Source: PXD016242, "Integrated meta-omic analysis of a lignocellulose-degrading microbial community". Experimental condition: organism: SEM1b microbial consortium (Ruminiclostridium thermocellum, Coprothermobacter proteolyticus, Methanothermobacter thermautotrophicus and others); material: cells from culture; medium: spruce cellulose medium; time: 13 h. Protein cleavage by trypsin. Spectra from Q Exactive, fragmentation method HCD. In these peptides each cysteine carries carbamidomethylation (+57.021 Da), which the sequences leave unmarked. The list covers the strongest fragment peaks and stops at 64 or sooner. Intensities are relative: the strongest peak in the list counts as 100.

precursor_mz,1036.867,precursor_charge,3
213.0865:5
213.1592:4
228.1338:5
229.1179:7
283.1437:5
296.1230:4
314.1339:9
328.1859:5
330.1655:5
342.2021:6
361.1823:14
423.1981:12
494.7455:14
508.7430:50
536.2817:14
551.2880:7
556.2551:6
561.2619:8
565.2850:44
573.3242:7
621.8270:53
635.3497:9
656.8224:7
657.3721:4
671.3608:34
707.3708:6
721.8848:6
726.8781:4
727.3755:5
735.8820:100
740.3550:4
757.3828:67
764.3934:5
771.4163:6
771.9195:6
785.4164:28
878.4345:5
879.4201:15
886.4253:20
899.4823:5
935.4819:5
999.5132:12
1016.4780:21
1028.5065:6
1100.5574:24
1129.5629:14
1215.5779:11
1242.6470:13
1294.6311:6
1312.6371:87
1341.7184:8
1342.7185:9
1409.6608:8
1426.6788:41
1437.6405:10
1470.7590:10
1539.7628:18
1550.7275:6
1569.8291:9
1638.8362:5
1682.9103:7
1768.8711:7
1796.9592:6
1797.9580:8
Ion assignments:
| m/z | ion |
|---|---|
| 735.8820 | b13²⁺ |
| 1312.6371 | y12 |
| 757.3828 | y7 |
| 621.8270 | b11²⁺ |
| 508.7430 | b9²⁺ |
| 565.2850 | b10²⁺ |
| 1426.6788 | y13 |
| 671.3608 | b12²⁺ |
| 785.4164 | b14²⁺ |
| 1100.5574 | y10 |
| 1016.4780 | b9 |
| 886.4253 | y8 |
| 1539.7628 | y14 |
| 879.4201 | b8 |
| 1129.5629 | b10 |
| 536.2817 | b5 |
| 361.1823 | y3 |
| 1242.6470 | b11 |
| 999.5132 | y9 |
| 423.1981 | b4 |
| 1215.5779 | y11 |
| 1470.7590 | b13 |
| 635.3497 | b6 |
| 314.1339 | int(PDT) |
| 1569.8291 | b14 |
| 1342.7185 | b12 iso1 |
| 1409.6608 | y13-NH3 |
| 1341.7184 | b12 |
| 561.2619 | y5 |
| 1797.9580 | b16 iso1 |
| 229.1179 | int(VE) |
| 656.8224 | y12²⁺ |
| 1682.9103 | b15 |
| 1294.6311 | y12-H2O |
| 1796.9592 | b16 |
| 342.2021 | int(LVE) |
| 764.3934 | b7 |
| 1638.8362 | y15 |
| 328.1859 | int(VEV) |
| 213.0865 | int(PD) |
| 228.1338 | int(IN) |
| 727.3755 | b13-NH3²⁺ |
| 330.1655 | int(DTL) |
| 213.1592 | int(LV) |
| 296.1230 | int(PDT-H2O) |
| 740.3550 | y7-NH3 |
| 726.8781 | b13-H2O²⁺ |
Likeliest peptide: N[Deamidated]GLHLVEDHILVEVINPDTLEPVAEGER
Chance of being right: 85%
Theoretical neutral mass: 3107.5775 Da
Matched intensity: 89%
Bond coverage: 20 of 27
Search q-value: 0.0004
Species: Acetivibrio thermocellus
Measured neutral mass: 3107.579 Da
Residues the ladder does not order: N1-H4, P22-V23, A24-E25, G26-R28